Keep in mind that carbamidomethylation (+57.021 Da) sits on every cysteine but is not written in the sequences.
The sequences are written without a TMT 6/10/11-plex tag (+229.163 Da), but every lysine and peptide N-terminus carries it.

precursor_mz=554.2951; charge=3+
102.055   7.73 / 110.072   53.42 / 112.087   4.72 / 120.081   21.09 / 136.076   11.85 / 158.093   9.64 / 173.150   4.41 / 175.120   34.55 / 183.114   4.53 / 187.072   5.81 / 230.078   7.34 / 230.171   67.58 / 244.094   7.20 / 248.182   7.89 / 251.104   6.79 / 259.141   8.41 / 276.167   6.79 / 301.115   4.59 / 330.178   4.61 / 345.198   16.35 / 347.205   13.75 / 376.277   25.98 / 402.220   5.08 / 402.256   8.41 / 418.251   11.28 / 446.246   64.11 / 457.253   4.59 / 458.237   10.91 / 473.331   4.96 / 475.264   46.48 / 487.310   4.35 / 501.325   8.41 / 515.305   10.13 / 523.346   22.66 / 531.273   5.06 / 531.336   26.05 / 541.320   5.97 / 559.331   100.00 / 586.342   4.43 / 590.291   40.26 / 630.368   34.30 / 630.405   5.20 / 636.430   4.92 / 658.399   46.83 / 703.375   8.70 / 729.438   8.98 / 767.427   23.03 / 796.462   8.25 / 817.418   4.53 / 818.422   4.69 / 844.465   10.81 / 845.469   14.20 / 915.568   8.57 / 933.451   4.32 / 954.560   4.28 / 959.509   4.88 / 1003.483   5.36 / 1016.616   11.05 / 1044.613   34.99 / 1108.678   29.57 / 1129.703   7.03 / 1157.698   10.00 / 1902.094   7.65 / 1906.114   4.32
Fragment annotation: 175.120 (y1), 276.167 (y2), 347.205 (y3), 475.264 (y4), 590.291 (y5), 703.375 (y6), 817.418 (y7), 1003.483 (y9), 345.198 (b1), 446.246 (b2), 559.331 (b3), 658.399 (b4), 729.438 (b5), 844.465 (b6), 158.093 (y1-NH3), 259.141 (y2-NH3), 330.178 (y3-NH3), 457.253 (y4-H2O), 458.237 (y4-NH3), 541.320 (b3-H2O), 418.251 (a2), 531.336 (a3), 630.405 (a4), 187.072 (int. AD), 230.078 (int. DN), 244.094 (int. DQ), 301.115 (int. ADN), 112.087 (Imm-R-NH3), 230.171 (intact tag), 818.422 (y7 iso1)
Sequence: DTLVADNLDQATR
P(correct): 99%
Alternative assignments: none in contention
Mods: only the fixed ones | Elemental formula: C66[13C]4H118N19[15N]O26 | Share of listed intensity explained: 58% | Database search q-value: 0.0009 | Protein: Structural maintenance of chromosomes protein 4 (SMC4, Q9NTJ3) | Position in protein: 714-726 | Species: Homo sapiens | Observed mass: 1659.863 Da | Order taken from the database: none

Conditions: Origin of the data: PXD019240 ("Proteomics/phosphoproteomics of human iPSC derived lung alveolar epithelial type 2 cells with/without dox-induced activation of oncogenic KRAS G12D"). The sample comes from Homo sapiens. Conditions of this sample: strain: iPSC line with NKX2-1 GFP and SFTPC tdTomato reporters; material: iPSC-derived alveolar epithelial type 2 cells; genotype: doxycycline-inducible KRAS G12D in AAVS1; extract: whole proteome; tmt mix: doxycycline vs vehicle. The proteins were cleaved with trypsin. The spectra were recorded on Q Exactive HF-X. Fragment peaks have been charge-reduced to 1+ wherever their charge could be determined.